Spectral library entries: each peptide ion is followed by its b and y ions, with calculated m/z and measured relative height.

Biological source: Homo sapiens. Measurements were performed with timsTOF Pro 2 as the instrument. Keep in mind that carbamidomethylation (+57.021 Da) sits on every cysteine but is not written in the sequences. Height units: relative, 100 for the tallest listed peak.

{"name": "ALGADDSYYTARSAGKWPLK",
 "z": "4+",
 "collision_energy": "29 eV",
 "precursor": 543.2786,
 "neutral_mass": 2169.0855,
 "data": [[242.150, 32, "b3"], [260.197, 32, "y2"], [313.187, 39, "b4"], [357.250, 85, "y3"], [543.241, 46, "b6"], [543.329, 31, "y4"], [557.330, 7, "y10^2"], [607.854, 49, "y11^2"], [630.273, 45, "b7"], [671.424, 35, "y5"], [689.385, 93, "y12^2"], [728.445, 35, "y6"], [770.917, 58, "y13^2"], [793.336, 25, "b8"], [814.433, 59, "y14^2"], [871.947, 27, "y15^2"], [886.515, 22, "y8"], [929.460, 100, "y16^2"], [964.979, 13, "y17^2"]]}

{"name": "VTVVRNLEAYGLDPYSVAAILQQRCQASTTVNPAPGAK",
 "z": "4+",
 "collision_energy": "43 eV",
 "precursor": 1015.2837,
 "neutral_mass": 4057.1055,
 "data": [[372.224, 54, "y4"], [456.269, 80, "b8^2"], [491.788, 64, "b9^2"], [521.780, 42, "y11^2"], [540.314, 47, "y6"], [555.361, 52, "b5"], [601.830, 76, "b11^2"], [654.357, 86, "y7"], [669.404, 51, "b6"], [701.343, 52, "y14^2"], [715.886, 49, "b13^2"], [753.425, 53, "y8"], [764.412, 81, "b14^2"], [779.394, 56, "y15^2"], [782.488, 40, "b7"], [843.423, 67, "y16^2"], [854.473, 72, "y9"], [889.460, 52, "b16^2"], [907.452, 60, "y17^2"], [911.531, 60, "b8"], [938.994, 10, "b17^2"], [955.521, 56, "y10"], [963.994, 48, "y18^2"], [974.512, 76, "b18^2"], [982.568, 65, "b9"], [1010.031, 52, "b19^2"], [1020.536, 31, "y19^2"], [1042.553, 58, "y11"], [1056.055, 34, "y20^2"], [1066.573, 48, "b20^2"], [1091.573, 40, "y21^2"], [1123.115, 48, "b21^2"], [1145.631, 40, "b10"], [1184.624, 55, "y23^2"], [1202.653, 32, "b11"], [1266.155, 45, "y24^2"], [1314.682, 100, "y25^2"], [1315.737, 38, "b12"], [1372.195, 52, "y26^2"], [1401.679, 41, "y14"], [1409.240, 36, "b25^2"], [1430.764, 46, "b13"]]}

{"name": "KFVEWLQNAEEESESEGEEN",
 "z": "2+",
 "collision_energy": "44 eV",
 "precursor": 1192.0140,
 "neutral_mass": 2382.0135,
 "data": [[262.103, 60, "y2"], [448.167, 53, "y4"], [504.282, 90, "b4"], [577.210, 42, "y5"], [664.242, 77, "y6"], [690.361, 100, "b5"], [803.445, 98, "b6"], [880.317, 36, "y8"], [931.504, 33, "b7"], [1009.359, 48, "y9"], [1045.547, 10, "b8"], [1116.584, 36, "b9"], [1245.626, 27, "b10"], [1267.444, 49, "y11"], [1338.482, 45, "y12"], [1374.669, 29, "b11"], [1452.525, 16, "y13"], [1503.711, 44, "b12"]]}